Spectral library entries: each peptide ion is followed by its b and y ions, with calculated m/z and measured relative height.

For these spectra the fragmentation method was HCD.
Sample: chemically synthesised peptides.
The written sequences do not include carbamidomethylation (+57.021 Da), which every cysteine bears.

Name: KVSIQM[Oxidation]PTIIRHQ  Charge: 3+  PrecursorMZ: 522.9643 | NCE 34
```
[147.076, 100] "y1+"
[228.171, 7] "b2+"
[277.164, 2] "y4++"
[278.676, 11] "b5++"
[284.135, 9] "y2+"
[315.203, 2] "b3+"
[333.706, 3] "y5++"
[352.194, 8] "b6++"
[432.756, 14] "y7++"
[440.236, 14] "y3+"
[451.244, 3] "b8++"
[506.274, 5] "y8++"
[553.320, 38] "y4+"
[556.345, 16] "b5+"
[570.303, 2] "y9++"
[666.405, 34] "y5+"
[670.361, 9] "y11++"
[703.381, 8] "b6+"
[719.895, 5] "y12++"
[767.452, 17] "y6+"
[864.505, 56] "y7+"
[1011.540, 5] "y8+"
```

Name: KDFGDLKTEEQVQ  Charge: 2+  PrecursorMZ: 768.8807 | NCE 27
```
[147.076, 48] "y1+"
[244.129, 19] "b2+"
[246.145, 43] "y2+"
[374.203, 6] "y3+"
[391.198, 9] "b3+"
[448.219, 3] "b4+"
[503.246, 4] "y4+"
[517.761, 1] "b9++"
[563.246, 23] "b5+"
[573.786, 1] "y10++"
[582.283, 6] "b10++"
[646.312, 36] "b11++"
[676.330, 25] "b6+"
[695.846, 100] "b12++"
[733.336, 5] "y6+"
[804.425, 17] "b7+"
[861.431, 8] "y7+"
[905.473, 4] "b8+"
[974.515, 9] "y8+"
[1034.515, 7] "b9+"
[1089.542, 2] "y9+"
[1146.564, 6] "y10+"
[1163.558, 10] "b10+"
[1291.616, 16] "b11+"
[1293.632, 9] "y11+"
[1390.685, 9] "b12+"
[1408.659, 5] "y12+"
```

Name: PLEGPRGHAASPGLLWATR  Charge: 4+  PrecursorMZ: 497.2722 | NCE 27
```
[175.119, 9] "y1+"
[211.144, 6] "b2+"
[267.145, 9] "y4++"
[276.167, 5] "y2+"
[323.687, 7] "y5++"
[340.187, 3] "b3+"
[347.204, 41] "y3+"
[358.521, 3] "b11+++"
[409.879, 9] "b13+++"
[447.574, 3] "b14+++"
[457.266, 5] "y8++"
[458.243, 4] "b9++"
[485.269, 3] "b15+++"
[493.762, 9] "b10++"
[533.283, 98] "y4+"
[537.278, 24] "b11++"
[547.295, 3] "b16+++"
[614.315, 100] "b13++"
[646.367, 26] "y5+"
[670.857, 67] "b14++"
[727.399, 12] "b15++"
[816.473, 4] "y7+"
[986.517, 3] "b10+"
[1073.549, 8] "b11+"
```

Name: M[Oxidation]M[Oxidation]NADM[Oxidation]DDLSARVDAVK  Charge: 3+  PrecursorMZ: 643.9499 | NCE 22
```
[147.113, 6] "y1+"
[295.078, 30] "b2+"
[317.218, 18] "y3+"
[409.121, 5] "b3+"
[479.788, 27] "y9++"
[480.158, 17] "b4+"
[537.301, 23] "y10++"
[594.815, 5] "y11++"
[668.332, 20] "y12++"
[725.846, 43] "y13++"
[761.364, 42] "y14++"
[807.316, 18] "b14++"
[818.386, 100] "y15++"
[891.904, 6] "y16++"
[892.368, 29] "b16++"
[972.274, 9] "b8+"
```

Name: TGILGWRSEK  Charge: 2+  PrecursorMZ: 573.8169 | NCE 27
```
[147.113, 12] "y1+"
[159.076, 10] "b2+"
[272.160, 74] "b3+"
[276.155, 2] "y2+"
[363.187, 4] "y3+"
[381.698, 3] "y6++"
[385.245, 8] "b4+"
[438.240, 42] "y7++"
[442.266, 3] "b5+"
[494.782, 32] "y8++"
[500.764, 2] "b9++"
[519.289, 8] "y4+"
[523.293, 22] "y9++"
[628.345, 1] "b6+"
[705.368, 17] "y5+"
[762.389, 100] "y6+"
[784.446, 4] "b7+"
[871.478, 2] "b8+"
[875.473, 71] "y7+"
[988.557, 4] "y8+"
[1000.521, 12] "b9+"
[1045.579, 3] "y9+"
```

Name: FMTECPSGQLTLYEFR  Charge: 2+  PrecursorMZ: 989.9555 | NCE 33
```
[175.119, 8] "y1+"
[279.116, 24] "b2+"
[322.187, 18] "y2+"
[380.164, 13] "b3+"
[451.230, 12] "y3+"
[509.206, 6] "b4+"
[614.293, 18] "y4+"
[655.841, 8] "y11++"
[669.237, 3] "b5+"
[727.377, 13] "y5+"
[735.856, 8] "y12++"
[828.425, 20] "y6+"
[941.509, 14] "y7+"
[1069.568, 6] "y8+"
[1126.589, 13] "y9+"
[1151.486, 1] "b10+"
[1213.621, 12] "y10+"
[1310.674, 100] "y11+"
[1470.705, 21] "y12+"
[1599.747, 6] "y13+"
[1700.795, 6] "y14+"
```

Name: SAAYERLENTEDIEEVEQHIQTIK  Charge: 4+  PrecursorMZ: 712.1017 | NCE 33
```
[147.113, 39] "y1+"
[159.076, 100] "b2+"
[230.114, 28] "b3+"
[260.197, 8] "y2+"
[361.245, 12] "y3+"
[489.303, 20] "y4+"
[548.311, 14] "y9++"
[602.387, 14] "y5+"
[677.354, 19] "y11++"
[733.896, 36] "y12++"
[739.446, 22] "y6+"
[791.405, 26] "b7+"
[791.410, 26] "y13++"
[818.410, 16] "y20+++"
[867.505, 16] "y7+"
[872.764, 18] "y21+++"
[896.443, 30] "y22+++"
[920.447, 16] "b8+"
[996.547, 28] "y8+"
[1095.616, 11] "y9+"
[1224.658, 12] "y10+"
[1353.701, 9] "y11+"
[1466.785, 7] "y12+"
```

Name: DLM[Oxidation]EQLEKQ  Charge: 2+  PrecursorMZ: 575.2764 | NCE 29
```
[147.076, 83] "y1+"
[229.118, 34] "b2+"
[275.171, 100] "y2+"
[376.154, 34] "b3+"
[404.214, 42] "y3+"
[461.221, 50] "y7++"
[502.242, 2] "b8++"
[505.196, 18] "b4+"
[517.298, 35] "y4+"
[517.763, 11] "y8++"
[633.255, 26] "b5+"
[645.357, 24] "y5+"
[746.339, 29] "b6+"
[774.399, 57] "y6+"
[875.382, 21] "b7+"
[921.435, 59] "y7+"
[1003.477, 3] "b8+"
```

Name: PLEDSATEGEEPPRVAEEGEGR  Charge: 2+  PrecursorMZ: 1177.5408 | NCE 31
```
[175.119, 3] "y1+"
[232.140, 13] "y2+"
[418.204, 12] "y4+"
[455.214, 5] "b4+"
[547.247, 8] "y5+"
[598.805, 11] "y11++"
[613.283, 3] "b6+"
[663.326, 5] "y12++"
[714.330, 3] "b7+"
[747.327, 4] "y7+"
[756.358, 21] "y14++"
[843.373, 4] "b8+"
[846.395, 4] "y8+"
[906.922, 3] "y17++"
[950.438, 100] "y18++"
[1007.951, 19] "y19++"
[1029.437, 7] "b10+"
[1158.480, 14] "b11+"
[1196.602, 28] "y11+"
[1325.644, 2] "y12+"
[1511.708, 4] "y14+"
[1807.834, 5] "b17+"
```

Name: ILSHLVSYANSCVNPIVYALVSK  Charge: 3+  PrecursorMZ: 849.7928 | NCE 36
```
[147.113, 25] "y1+"
[227.175, 7] "b2+"
[234.145, 55] "y2+"
[333.213, 32] "y3+"
[446.297, 30] "y4+"
[451.266, 54] "b4+"
[495.305, 20] "y9++"
[517.334, 31] "y5+"
[549.801, 7] "b10++"
[564.350, 82] "b5+"
[593.317, 24] "b11++"
[663.419, 97] "b6+"
[680.398, 59] "y6+"
[750.451, 45] "b7+"
[779.466, 68] "y7+"
[782.414, 5] "y14++"
[892.550, 17] "y8+"
[913.514, 41] "b8+"
[984.551, 71] "b9+"
[989.603, 100] "y9+"
[1098.594, 23] "b10+"
[1103.646, 36] "y10+"
[1185.626, 14] "b11+"
[1202.714, 7] "y11+"
[1345.657, 6] "b12+"
[1558.768, 5] "b14+"
```

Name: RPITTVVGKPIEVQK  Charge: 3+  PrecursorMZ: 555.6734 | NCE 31
```
[147.113, 16] "y1+"
[254.161, 1] "b2+"
[275.171, 7] "y2+"
[334.708, 2] "b6++"
[357.213, 28] "y6++"
[367.245, 2] "b3+"
[374.240, 10] "y3+"
[384.242, 1] "b7++"
[412.753, 2] "b8++"
[421.261, 4] "y7++"
[449.771, 3] "y8++"
[468.293, 4] "b4+"
[476.801, 2] "b9++"
[499.306, 6] "y9++"
[503.282, 11] "y4+"
[525.327, 7] "b10++"
[569.341, 23] "b5+"
[581.869, 2] "b11++"
[616.366, 6] "y5+"
[649.888, 1] "y12++"
[668.409, 54] "b6+"
[695.924, 9] "b13++"
[713.419, 100] "y6+"
[754.956, 2] "y14++"
[759.954, 5] "b14++"
[767.477, 53] "b7+"
[824.499, 37] "b8+"
[841.514, 13] "y7+"
[898.536, 24] "y8+"
[952.594, 19] "b9+"
[997.604, 9] "y9+"
```

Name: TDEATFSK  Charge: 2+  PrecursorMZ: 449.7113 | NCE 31
```
[147.113, 48] "y1+"
[217.082, 94] "b2+"
[234.145, 67] "y2+"
[346.124, 11] "b3+"
[381.213, 51] "y3+"
[417.162, 5] "b4+"
[482.261, 49] "y4+"
[553.298, 64] "y5+"
[682.341, 100] "y6+"
[797.368, 64] "y7+"
```